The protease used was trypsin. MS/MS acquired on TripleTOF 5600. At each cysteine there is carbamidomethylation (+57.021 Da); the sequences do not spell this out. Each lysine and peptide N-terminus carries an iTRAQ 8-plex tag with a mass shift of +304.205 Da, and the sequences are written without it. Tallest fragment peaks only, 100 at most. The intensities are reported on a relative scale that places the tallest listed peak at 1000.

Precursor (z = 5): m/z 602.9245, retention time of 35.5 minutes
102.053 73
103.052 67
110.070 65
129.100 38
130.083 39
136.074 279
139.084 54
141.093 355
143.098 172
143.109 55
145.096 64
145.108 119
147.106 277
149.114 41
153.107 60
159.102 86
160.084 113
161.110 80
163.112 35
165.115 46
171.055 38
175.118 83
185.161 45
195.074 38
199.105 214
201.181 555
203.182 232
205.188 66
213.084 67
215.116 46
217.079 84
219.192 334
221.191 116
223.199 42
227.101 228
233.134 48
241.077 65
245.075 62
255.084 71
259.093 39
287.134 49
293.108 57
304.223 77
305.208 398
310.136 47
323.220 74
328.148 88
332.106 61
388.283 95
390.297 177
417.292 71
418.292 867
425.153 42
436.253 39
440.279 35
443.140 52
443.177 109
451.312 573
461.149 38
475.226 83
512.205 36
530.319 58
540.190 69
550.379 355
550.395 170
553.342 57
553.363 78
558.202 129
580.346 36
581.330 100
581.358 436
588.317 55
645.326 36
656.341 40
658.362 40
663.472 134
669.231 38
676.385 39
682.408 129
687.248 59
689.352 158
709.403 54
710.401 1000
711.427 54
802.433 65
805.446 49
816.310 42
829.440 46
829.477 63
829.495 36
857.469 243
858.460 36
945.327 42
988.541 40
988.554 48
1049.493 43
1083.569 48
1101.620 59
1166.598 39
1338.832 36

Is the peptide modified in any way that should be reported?
Negative.

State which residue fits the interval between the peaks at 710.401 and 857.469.
The spacing comes out at 147.068. That corresponds to phenylalanine (F), residue mass 147.068.

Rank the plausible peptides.
#1 IYEFPETDDEEENKLVK	0.99

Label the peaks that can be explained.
{"immonium E": 102.05, "immonium Y": 136.07, "int PET-H2O": 310.14, "int PET": 328.15, "int TDD": 332.11, "a1": 390.30, "b1": 418.29, "int PETD": 443.18, "y1": 451.31, "int ETDD": 461.15, "y2": 550.38, "a2": 553.36, "int PETDD": 558.20, "b2": 581.36, "y3": 663.47, "a3": 682.41, "int PETDDE": 687.25, "b3": 710.40, "a4": 829.48, "b4": 857.47, "b6": 1083.57, "b7-H2O": 1166.60, "y6": 1338.83}

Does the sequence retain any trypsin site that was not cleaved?
Yes; the enzyme missed 1, after K14.

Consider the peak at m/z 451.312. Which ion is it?
The signal at m/z 451.312 is annotated y1: the last residue (K), charge 1+.

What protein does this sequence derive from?
Septin-7 (Septin7, O55131), residues 221 to 237.

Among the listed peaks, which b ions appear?
b1, b2, b3, b4 and b6.